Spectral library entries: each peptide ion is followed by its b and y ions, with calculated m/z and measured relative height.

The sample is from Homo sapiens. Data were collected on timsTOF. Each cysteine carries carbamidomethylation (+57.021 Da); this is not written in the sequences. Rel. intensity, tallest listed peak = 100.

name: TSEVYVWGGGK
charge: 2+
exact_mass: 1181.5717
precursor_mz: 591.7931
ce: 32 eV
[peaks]
147.11 <5> [y_1];
261.16 <42> [y_3];
318.13 <24> [b_3];
318.18 <20> [y_4];
504.26 <62> [y_5];
603.32 <100> [y_6];
679.33 <35> [b_6];
766.39 <49> [y_7];
865.46 <50> [y_8];
994.50 <32> [y_9];
1081.53 <23> [y_10]

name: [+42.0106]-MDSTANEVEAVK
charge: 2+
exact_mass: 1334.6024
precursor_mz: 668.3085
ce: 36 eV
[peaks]
317.22 <63> [y_3];
446.26 <100> [y_4];
545.33 <54> [y_5];
674.37 <35> [y_6];
788.41 <32> [y_7];
859.45 <36> [y_8];
960.50 <59> [y_9];
1047.53 <34> [y_10];
1162.56 <33> [y_11]

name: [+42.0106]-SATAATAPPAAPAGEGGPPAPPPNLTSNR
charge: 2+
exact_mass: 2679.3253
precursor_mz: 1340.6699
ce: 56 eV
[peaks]
289.16 <63> [y_2];
373.17 <41> [b_4];
376.19 <34> [y_3];
444.21 <86> [b_5];
545.26 <100> [b_6];
590.33 <62> [y_5];
616.29 <47> [b_7];
713.35 <9> [b_8];
898.47 <22> [y_8];
952.47 <55> [b_11];
995.53 <33> [y_9];
1066.56 <16> [y_10];
1260.67 <39> [y_12]

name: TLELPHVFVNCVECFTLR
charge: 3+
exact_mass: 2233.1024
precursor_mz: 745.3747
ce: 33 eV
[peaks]
389.25 <66> [y_3];
457.27 <48> [b_4];
536.32 <9> [y_4];
542.75 <100> [y_8++];
655.83 <50> [b_11++];
696.35 <64> [y_5];
825.39 <70> [y_6];
889.43 <64> [y_14++];
924.46 <21> [y_7];
937.51 <21> [b_8];
945.97 <94> [y_15++];
1010.49 <46> [y_16++];
1036.58 <41> [b_9];
1084.49 <87> [y_8]

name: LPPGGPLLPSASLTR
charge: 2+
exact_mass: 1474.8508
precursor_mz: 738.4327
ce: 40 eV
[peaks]
422.24 <88> [b_5];
632.38 <26> [b_7];
731.40 <18> [y_7];
745.46 <64> [b_8];
844.49 <100> [y_8];
1168.67 <59> [y_12]

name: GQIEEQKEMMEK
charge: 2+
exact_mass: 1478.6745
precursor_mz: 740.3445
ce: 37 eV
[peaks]
186.09 <98> [b_2];
276.16 <72> [y_2];
299.17 <50> [b_3];
407.20 <42> [y_3];
538.24 <64> [y_4];
667.28 <24> [y_5];
795.37 <90> [y_6];
813.41 <35> [b_7];
923.43 <39> [y_7];
942.45 <42> [b_8];
1052.48 <7> [y_8];
1073.49 <46> [b_9];
1181.52 <100> [y_9];
1204.53 <7> [b_10]

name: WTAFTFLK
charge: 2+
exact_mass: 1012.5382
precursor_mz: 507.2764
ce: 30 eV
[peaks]
407.27 <67> [y_3];
508.31 <10> [y_4];
655.38 <71> [y_5];
726.42 <100> [y_6];
827.47 <56> [y_7];
867.44 <68> [b_7]

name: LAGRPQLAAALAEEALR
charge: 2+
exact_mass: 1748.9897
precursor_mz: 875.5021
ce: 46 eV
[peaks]
398.25 <51> [b_4];
617.33 <87> [y_5];
807.48 <51> [b_8];
872.48 <100> [y_8];
1014.56 <46> [y_10];
1262.72 <30> [b_13]

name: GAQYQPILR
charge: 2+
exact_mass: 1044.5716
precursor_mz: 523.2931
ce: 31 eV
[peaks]
257.12 <23> [b_3];
420.19 <15> [b_4];
498.34 <100> [y_4];
626.40 <33> [y_5];
789.46 <44> [y_6];
917.52 <17> [y_7]

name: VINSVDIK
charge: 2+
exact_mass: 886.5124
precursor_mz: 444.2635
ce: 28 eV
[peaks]
260.20 <81> [y_2];
327.20 <63> [b_3];
375.22 <67> [y_3];
474.29 <97> [y_4];
561.32 <71> [y_5];
675.37 <79> [y_6];
788.45 <100> [y_7]

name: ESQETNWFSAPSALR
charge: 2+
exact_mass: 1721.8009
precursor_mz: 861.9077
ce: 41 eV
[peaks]
474.18 <100> [b_4];
543.32 <41> [y_5];
575.23 <57> [b_5];
689.27 <24> [b_6];
701.39 <51> [y_7];
848.46 <68> [y_8];
875.35 <86> [b_7];
1148.58 <63> [y_10];
1249.63 <56> [y_11]

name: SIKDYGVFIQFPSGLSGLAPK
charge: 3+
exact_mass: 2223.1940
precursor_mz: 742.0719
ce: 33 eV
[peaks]
315.20 <64> [y_3];
463.77 <58> [y_10++];
485.31 <87> [y_5];
537.30 <100> [y_11++];
572.34 <76> [y_6];
576.31 <44> [b_10++];
607.31 <43> [b_5];
649.84 <50> [b_11++];
664.33 <99> [b_6];
685.42 <50> [y_7];
742.45 <37> [y_8];
763.40 <84> [b_7];
829.48 <59> [y_9];
910.47 <58> [b_8];
926.53 <69> [y_10];
1023.55 <48> [b_9];
1073.60 <20> [y_11];
1151.61 <64> [b_10];
1298.68 <74> [b_11];
1314.74 <53> [y_13]